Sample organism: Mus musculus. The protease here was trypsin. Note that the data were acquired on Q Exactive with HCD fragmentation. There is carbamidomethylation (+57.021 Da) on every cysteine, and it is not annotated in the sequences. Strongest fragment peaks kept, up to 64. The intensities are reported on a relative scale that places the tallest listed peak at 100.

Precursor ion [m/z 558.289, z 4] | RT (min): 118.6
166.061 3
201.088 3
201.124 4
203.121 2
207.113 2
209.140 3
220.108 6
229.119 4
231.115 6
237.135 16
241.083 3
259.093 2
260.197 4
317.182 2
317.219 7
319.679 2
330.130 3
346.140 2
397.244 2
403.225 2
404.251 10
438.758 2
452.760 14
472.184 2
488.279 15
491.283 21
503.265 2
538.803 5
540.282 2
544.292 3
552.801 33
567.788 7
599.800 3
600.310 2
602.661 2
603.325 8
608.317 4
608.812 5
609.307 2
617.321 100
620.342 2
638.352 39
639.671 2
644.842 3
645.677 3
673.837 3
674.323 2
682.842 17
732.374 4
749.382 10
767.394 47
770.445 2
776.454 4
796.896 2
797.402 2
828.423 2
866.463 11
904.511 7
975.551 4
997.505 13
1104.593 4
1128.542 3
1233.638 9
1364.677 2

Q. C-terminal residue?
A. It is lysine (K).

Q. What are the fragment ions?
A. int AE (201.088) | int VE-28 (201.124) | int MV-28 (203.121) | a2 (209.140) | int VE (229.119) | int MV (231.115) | b2 (237.135) | int EE-18 (241.083) | int EE (259.093) | y2 (260.197) | y3 (317.219) | y6^2 (319.679) | int AEE (330.130) | y4 (404.251) | b8^2 (452.760) | b9^2 (488.279) | y5 (491.283) | b10-17^2 (544.292) | b10^2 (552.801) | b11-18^2 (608.317) | b11-17^2 (608.812) | b11^2 (617.321) | y6-18 (620.342) | y6 (638.352) | b12-18^2 (673.837) | b12-17^2 (674.323) | b12^2 (682.842) | b13^2 (732.374) | y7-18 (749.382) | y7 (767.394) | b7 (776.454) | b14^2 (796.896) | b14^2 M+1 (797.402) | y8 (866.463) | b8 (904.511) | b9 (975.551) | y9 (997.505) | b10 (1104.593) | b11 (1233.638) | b12 (1364.677)

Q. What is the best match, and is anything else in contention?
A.
#1 VHGLRNVQAEEMVEFSSGLK: 0.99